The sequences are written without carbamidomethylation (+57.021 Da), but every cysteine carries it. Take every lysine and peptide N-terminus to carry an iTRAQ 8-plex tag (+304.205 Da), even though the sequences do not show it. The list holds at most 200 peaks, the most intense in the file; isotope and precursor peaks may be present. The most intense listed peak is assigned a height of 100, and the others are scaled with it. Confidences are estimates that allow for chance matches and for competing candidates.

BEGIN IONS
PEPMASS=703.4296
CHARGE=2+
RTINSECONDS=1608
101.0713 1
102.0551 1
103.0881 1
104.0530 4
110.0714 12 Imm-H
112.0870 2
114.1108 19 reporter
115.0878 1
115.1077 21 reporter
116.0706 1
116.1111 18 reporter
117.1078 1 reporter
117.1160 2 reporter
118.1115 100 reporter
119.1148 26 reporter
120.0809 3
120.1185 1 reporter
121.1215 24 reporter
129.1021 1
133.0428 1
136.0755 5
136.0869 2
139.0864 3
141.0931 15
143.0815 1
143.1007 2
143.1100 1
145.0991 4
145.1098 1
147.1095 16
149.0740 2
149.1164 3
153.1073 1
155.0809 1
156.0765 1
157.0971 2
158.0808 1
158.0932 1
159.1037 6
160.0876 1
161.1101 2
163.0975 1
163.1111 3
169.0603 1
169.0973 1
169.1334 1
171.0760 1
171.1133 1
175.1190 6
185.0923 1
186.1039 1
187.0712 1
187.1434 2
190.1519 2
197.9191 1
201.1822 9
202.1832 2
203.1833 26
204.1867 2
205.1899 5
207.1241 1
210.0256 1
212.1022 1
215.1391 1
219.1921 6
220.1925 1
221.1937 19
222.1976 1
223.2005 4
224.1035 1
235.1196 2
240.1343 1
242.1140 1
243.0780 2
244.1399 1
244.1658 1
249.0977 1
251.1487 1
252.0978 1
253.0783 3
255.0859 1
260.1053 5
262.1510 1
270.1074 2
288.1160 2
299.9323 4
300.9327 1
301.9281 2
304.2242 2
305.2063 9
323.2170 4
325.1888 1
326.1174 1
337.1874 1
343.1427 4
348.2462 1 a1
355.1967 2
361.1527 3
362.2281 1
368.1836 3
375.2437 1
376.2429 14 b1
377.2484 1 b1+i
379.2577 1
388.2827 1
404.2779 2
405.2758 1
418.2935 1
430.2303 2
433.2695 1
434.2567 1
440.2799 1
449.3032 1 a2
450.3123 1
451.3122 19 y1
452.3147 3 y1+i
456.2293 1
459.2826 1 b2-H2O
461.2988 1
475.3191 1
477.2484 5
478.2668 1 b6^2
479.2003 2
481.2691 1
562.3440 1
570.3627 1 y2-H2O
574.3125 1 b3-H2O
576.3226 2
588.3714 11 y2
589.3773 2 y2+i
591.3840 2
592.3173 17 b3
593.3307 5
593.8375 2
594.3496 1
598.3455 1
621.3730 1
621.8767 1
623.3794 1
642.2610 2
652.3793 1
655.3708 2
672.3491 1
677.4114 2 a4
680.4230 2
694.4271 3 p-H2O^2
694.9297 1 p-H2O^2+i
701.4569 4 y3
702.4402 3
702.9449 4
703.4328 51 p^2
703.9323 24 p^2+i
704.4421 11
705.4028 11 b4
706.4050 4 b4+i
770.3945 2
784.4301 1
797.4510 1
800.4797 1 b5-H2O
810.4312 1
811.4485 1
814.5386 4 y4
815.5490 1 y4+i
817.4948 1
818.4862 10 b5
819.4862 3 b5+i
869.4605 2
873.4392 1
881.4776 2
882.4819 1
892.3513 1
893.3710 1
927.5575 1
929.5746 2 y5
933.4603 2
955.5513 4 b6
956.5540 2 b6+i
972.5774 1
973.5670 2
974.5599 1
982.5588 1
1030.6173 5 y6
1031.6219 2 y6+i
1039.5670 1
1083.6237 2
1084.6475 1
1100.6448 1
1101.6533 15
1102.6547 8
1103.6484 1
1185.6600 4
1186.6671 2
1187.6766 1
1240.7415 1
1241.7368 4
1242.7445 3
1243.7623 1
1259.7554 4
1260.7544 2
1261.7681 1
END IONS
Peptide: ATDIIHK
Probability: 0.99
Mods: only the fixed ones; Formula: C49[13C]14H108N16[15N]2O17; Theoretical neutral mass: 1404.8550 Da; Protein: Putative serine proteinase inhibitor (C7M84_019181, A0A3R7SIW3); Location: 352-358; Taxon: Penaeus vannamei; Precursor neutral mass: 1404.845 Da; Order not fixed by the main ion series: none

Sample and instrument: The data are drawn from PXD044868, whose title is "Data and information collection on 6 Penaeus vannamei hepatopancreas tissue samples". In terms of species, the sample is from Penaeus vannamei. Sample details: material: hepatopancreas; treatment: white spot syndrome virus infection; time: 12 h post infection. The proteins underwent trypsin digestion. Spectra were acquired on Q Exactive HF.